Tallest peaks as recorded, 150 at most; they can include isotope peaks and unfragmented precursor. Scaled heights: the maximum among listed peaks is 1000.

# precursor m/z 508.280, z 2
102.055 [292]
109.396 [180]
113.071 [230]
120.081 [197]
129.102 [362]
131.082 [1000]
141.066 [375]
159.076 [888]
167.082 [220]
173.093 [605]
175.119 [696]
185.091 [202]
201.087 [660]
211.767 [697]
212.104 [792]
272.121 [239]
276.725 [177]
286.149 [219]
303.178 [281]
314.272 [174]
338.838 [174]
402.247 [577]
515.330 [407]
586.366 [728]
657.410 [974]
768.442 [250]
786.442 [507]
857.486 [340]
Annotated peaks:
  175.119 y1
  303.178 y2
  402.247 y3
  515.330 y4
  586.366 y5
  657.410 y6
  786.442 y7
  857.486 y8
  159.076 b2
  286.149 y2-NH3
  768.442 y7-H2O
  141.066 b2-H2O
  212.104 b3-H2O
  131.082 a2
  173.093 internal AE-CO
  201.087 internal AE
  102.055 imm. E
Possible identities:
  ASAEAALVQR (confident, 99%)
Mods: none
Formula: C42H74N14O15
Calculated mass: 1014.5458 Da
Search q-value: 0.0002
Residues the ladder does not order: A1-S2

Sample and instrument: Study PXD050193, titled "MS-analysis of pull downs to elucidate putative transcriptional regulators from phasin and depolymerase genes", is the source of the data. Species sampled: Cupriavidus necator H16. Sample details: strain: Re2058/pCB113 (derived from H16); material: promoter pull-down eluate from crude protein extract; medium: mineral salts medium with canola oil and urea; treatment: promoter DNA pull-down. Digestion enzyme: trypsin. Instrument for these spectra: Q Exactive HF. Processing: isotope clusters collapsed and converted to charge 1; other peaks left as measured.